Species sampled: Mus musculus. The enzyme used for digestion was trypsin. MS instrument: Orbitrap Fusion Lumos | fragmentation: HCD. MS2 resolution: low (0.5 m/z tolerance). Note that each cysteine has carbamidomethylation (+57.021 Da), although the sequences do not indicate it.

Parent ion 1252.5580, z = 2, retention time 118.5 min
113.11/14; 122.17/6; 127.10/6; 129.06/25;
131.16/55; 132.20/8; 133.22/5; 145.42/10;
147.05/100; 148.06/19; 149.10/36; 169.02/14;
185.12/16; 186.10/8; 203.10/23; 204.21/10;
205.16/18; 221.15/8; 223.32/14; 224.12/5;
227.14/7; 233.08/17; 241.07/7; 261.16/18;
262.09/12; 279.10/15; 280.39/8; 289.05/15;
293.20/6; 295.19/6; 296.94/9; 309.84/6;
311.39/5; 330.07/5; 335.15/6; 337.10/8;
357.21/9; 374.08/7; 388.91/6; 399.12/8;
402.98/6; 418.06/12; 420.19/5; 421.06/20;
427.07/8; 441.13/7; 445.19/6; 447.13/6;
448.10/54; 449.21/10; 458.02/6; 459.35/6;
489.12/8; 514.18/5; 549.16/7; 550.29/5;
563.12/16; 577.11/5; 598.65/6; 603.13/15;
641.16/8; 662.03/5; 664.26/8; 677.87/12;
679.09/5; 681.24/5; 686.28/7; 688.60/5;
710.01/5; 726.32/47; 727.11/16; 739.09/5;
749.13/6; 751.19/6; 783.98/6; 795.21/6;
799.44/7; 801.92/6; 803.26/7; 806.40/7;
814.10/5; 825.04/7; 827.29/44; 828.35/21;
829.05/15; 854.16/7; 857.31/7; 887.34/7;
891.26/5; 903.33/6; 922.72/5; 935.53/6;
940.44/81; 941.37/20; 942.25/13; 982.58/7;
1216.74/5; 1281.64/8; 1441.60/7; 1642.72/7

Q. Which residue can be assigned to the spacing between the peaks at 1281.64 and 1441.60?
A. The match is cysteine (C) with carbamidomethylation: gap 159.96, residue mass 160.03.

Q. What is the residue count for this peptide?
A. Length: 21 residues.

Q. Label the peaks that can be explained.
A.
448.10,y(4)+
563.12,y(5)+ +D
726.32,y(6)+ +Y
827.29,y(7)+ +T
940.44,y(8)+ +L
1281.64,y(11)+ +DLI
1441.60,y(12)+ +C
261.16,b(2)+ +M[Oxidation]I
421.06,b(3)+ +C
549.16,b(4)+ +Q
749.13,b(6)+ +EA
374.08,y(3)-NH3+
402.98,b(3)-H2O+
233.08,a(2)+
449.21,y(4)+ isotope
828.35,y(7)+ isotope
941.37,y(8)+ isotope

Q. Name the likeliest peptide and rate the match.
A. M[Oxidation]ICQEANSLCDLILTYDGESR
Confidence in the match: 0.99
Could also be: n/a